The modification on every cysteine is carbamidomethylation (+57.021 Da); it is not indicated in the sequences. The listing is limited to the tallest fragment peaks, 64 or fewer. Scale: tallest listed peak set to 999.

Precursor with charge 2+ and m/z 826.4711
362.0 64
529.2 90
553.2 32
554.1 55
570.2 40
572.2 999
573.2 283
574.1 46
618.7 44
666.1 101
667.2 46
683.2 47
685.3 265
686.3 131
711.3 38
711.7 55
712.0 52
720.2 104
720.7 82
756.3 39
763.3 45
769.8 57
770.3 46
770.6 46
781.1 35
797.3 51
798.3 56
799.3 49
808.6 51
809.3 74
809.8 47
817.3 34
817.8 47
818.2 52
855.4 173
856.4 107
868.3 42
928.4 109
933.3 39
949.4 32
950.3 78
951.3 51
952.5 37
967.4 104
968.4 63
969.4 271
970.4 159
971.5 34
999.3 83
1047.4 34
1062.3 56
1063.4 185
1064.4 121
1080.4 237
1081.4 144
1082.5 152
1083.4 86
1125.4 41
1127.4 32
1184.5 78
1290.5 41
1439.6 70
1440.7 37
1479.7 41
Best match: IVGGNELNGIIPISGAK - 99%
Modified residues: none
Precursor mass error: -1.7 ppm
Matched intensity: 71%
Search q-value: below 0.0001
Precursor neutral mass: 1650.928 Da
Fragment matches:
362.0 64 y4
529.2 90 unknown
553.2 32 b6-NH3
554.1 55 y6-H2O
570.2 40 b6
572.2 999 y6
573.2 283 y6 13C
574.1 46 unknown
618.7 44 unknown
666.1 101 b7-NH3
667.2 46 unknown
683.2 47 b7
685.3 265 y7
686.3 131 y7 13C
711.3 38 unknown
711.7 55 unknown
712.0 52 unknown
720.2 104 y15^2+
720.7 82 unknown
756.3 39 unknown
763.3 45 unknown
769.8 57 y16^2+
770.3 46 unknown
770.6 46 unknown
781.1 35 unknown
797.3 51 b8
798.3 56 y8
799.3 49 unknown
808.6 51 unknown
809.3 74 unknown
809.8 47 unknown
817.3 34 parent-H2O^2+
817.8 47 unknown
818.2 52 unknown
855.4 173 y9
856.4 107 y9 13C
868.3 42 unknown
928.4 109 unknown
933.3 39 unknown
949.4 32 b10-H2O
950.3 78 b10-NH3
951.3 51 b10-NH3 13C
952.5 37 unknown
967.4 104 b10
968.4 63 b10 13C
969.4 271 y10
970.4 159 y10 13C
971.5 34 unknown
999.3 83 unknown
1047.4 34 unknown
1062.3 56 unknown
1063.4 185 b11-NH3
1064.4 121 unknown
1080.4 237 b11
1081.4 144 b11 13C
1082.5 152 y11
1083.4 86 y11 13C
1125.4 41 unknown
1127.4 32 unknown
1184.5 78 unknown
1290.5 41 b13
1439.6 70 y15
1440.7 37 y15 13C
1479.7 41 unknown

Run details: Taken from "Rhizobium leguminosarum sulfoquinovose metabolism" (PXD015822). Source organism: Rhizobium cf. leguminosarum. Sample conditions: material: whole cell lysate; treatment: sulfoquinovose. The protein sample was treated with trypsin for digestion. Instrument: LTQ Orbitrap Elite (fragmentation by CID). Low-resolution MS/MS; allow 0.5 m/z on fragment masses.